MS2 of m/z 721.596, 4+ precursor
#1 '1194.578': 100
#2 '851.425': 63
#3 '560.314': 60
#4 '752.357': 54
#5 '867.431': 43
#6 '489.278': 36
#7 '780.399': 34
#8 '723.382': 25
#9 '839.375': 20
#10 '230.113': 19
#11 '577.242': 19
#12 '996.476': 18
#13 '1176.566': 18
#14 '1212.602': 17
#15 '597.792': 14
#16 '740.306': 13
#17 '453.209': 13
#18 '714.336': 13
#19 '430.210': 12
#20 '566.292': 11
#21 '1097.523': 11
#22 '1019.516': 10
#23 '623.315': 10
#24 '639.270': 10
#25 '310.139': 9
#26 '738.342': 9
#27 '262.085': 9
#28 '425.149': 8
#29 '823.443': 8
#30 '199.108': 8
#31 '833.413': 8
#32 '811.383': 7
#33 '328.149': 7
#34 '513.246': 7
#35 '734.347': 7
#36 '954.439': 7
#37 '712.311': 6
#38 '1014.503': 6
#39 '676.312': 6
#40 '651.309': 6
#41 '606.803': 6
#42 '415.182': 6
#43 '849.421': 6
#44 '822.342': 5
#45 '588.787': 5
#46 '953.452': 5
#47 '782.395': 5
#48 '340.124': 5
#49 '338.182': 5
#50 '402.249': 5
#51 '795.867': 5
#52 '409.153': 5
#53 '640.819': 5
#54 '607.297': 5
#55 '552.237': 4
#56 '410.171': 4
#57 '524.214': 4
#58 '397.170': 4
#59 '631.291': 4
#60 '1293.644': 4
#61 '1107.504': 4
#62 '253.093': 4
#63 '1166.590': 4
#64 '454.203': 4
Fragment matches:
  402.249 y3+ +NLR
  489.278 y4+ +S
  560.314 y5+ +A
  723.382 y6+ +Y
  780.399 y7+ +G
  867.431 y8+ +S
  996.476 y9+ +E
  1097.523 y10+ +T
  1194.578 y11+ +P
  597.792 y11++
  1293.644 y12+ +V
  338.182 b3+ +LSH
  453.209 b4+ +D
  566.292 b5+ +L
  623.315 b6+ +G
  752.357 b7+ +E
  851.425 b8+ +V
  1019.516 b10+ +PA
  1166.590 b11+ +F
  640.819 b12++ +N
  714.336 b13++ +M[Oxidation]
  795.867 b14++ +Y
  849.421 y8-H2O+
  1176.566 y11-H2O+
  588.787 y11-H2O++
  734.347 b7-H2O+
  833.413 b8-H2O+
  199.108 int PT
  253.093 int HD
  262.085 int NM[Oxidation]
  310.139 int PTE-H2O
  328.149 int PTE
  340.124 int SHD
  409.153 int FNM[Oxidation]
  415.182 int DLGE
  425.149 int NM[Oxidation]Y
  430.210 int PAFN
  524.214 int NM[Oxidation]YV
  577.242 int PAFNM[Oxidation]
  740.306 int PAFNM[Oxidation]Y
Possible sequences:
1) LSHDLGEVPAFNM[Oxidation]YVPTESGYASNLR, 0.99
PTMs: oxidation on M13 | Monoisotopic mass: 2882.3545 Da | Intensity explained: 79% | Bond coverage: 20 of 25 | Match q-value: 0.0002 | Protein's organism: Drosophila melanogaster | Measured neutral mass: 2882.355 Da

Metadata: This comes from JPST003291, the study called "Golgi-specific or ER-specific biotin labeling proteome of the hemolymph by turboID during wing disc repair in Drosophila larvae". Sample from Drosophila melanogaster. The study asks which fat body-derived humoral proteins, secreted through the Golgi, support wing imaginal disc repair in Drosophila larvae. Golgi-targeted (Mgat2-V5-TurboID), ER-targeted (BirA*G3-ER) or cytosolic (V5-TurboID) biotin ligases were expressed in the fat body. Biotinylated hemolymph proteins were profiled at 0 h and 6 h after genetic wing disc ablation, or without ablation, in three biological replicates. Recorded for this sample: material: larval hemolymph; genotype: fat body Mgat2-V5-TurboID (Golgi-targeted); treatment: wing disc ablation. Digestion enzyme: trypsin. Fragment spectra were generated by HCD and measured on Q Exactive.